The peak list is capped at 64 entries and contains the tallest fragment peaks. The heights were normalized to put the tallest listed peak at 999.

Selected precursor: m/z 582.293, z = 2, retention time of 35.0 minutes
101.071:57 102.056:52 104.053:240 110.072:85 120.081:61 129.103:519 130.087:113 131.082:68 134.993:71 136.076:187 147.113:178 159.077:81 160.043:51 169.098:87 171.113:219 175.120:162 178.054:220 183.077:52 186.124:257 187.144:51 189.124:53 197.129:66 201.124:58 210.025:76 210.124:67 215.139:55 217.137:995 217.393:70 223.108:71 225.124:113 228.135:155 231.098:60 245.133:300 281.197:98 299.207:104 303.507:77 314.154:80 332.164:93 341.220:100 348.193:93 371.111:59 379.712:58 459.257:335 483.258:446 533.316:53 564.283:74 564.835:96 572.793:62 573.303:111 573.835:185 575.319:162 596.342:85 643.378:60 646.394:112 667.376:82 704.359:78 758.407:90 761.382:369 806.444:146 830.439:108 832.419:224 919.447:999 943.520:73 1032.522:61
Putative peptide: MLSAGETEAVR, 0.99
Elemental formula: C47H82N14O18S; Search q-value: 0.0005; Protein: RNase adapter RapZ (rapZ, A0ABT6TPN3); Location: 277-287; Observed mass: 1162.571 Da
Peaks accounted for:
175.120  y1
575.319  y5
704.359  y6
761.382  y7
832.419  y8
919.447  y9
245.133  b2
332.164  b3
314.154  b3-H2O
217.137  a2
102.056  immonium E
104.053  immonium M

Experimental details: Biological source: Cohnella sp. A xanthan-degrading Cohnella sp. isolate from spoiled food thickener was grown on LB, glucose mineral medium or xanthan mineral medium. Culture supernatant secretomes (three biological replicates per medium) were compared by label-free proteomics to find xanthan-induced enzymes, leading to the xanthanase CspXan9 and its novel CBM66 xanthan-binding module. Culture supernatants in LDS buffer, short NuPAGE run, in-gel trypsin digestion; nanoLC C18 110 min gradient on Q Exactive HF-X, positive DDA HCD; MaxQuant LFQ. The peptides come from proteins digested with trypsin. Precursor fragmentation: HCD.